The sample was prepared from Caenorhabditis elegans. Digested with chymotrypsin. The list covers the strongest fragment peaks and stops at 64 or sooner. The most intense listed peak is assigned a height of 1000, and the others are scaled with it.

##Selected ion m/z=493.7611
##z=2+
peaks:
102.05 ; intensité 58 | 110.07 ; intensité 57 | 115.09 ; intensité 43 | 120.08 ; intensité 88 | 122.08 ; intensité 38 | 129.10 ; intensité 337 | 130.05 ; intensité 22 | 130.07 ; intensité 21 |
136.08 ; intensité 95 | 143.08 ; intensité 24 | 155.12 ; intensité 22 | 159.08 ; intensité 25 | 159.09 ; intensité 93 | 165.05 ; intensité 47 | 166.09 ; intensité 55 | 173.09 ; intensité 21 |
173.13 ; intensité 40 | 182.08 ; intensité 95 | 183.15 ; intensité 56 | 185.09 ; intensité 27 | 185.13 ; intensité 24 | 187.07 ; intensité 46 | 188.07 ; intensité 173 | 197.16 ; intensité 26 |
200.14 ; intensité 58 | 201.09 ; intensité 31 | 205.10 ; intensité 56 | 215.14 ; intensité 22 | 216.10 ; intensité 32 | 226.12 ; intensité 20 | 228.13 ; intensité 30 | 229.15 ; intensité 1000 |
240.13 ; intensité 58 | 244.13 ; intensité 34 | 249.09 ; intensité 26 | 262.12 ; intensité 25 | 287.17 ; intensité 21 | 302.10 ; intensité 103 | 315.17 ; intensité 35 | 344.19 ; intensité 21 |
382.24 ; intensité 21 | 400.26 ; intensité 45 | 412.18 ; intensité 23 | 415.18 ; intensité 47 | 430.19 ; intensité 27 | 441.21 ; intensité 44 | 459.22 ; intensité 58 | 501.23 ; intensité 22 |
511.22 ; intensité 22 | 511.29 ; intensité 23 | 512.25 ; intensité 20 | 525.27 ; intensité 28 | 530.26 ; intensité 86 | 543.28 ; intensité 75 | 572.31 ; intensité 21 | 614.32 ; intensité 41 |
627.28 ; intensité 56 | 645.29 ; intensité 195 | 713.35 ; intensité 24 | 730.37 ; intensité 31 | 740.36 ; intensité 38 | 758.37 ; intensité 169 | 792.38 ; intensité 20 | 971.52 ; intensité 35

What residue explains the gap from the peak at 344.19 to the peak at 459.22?
The residue mass of aspartate (D) is 115.03, which matches the gap of 115.03.

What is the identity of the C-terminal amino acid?
Leucine or isoleucine, L/I.

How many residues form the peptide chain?
The peptide has 10 residues.

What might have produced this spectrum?
GSAKDADLPL
Probability: 99%

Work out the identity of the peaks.
229.15 y2 +PL | 216.10 b3 +GSA | 344.19 b4 +K | 459.22 b5 +D | 530.26 b6 +A | 645.29 b7 +D | 758.37 b8 +L | 441.21 b5-H2O | 512.25 b6-H2O | 627.28 b7-H2O | 740.36 b8-H2O | 730.37 a8 | 159.08 int(SA) | 187.07 int(DA) | 200.14 int(AK) | 244.13 int(KD) | 287.17 int(SAK) | 302.10 int(DAD) | 315.17 int(AKD) | 415.18 int(DADL) | 430.19 int(KDAD)

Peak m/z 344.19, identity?
The peak at m/z 344.19 is assigned to b4, which represents the first 4 residues (GSAK), charge 1+.

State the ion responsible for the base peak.
What appears at m/z 229.15 is y2, namely the last 2 residues (PL), charge 1+.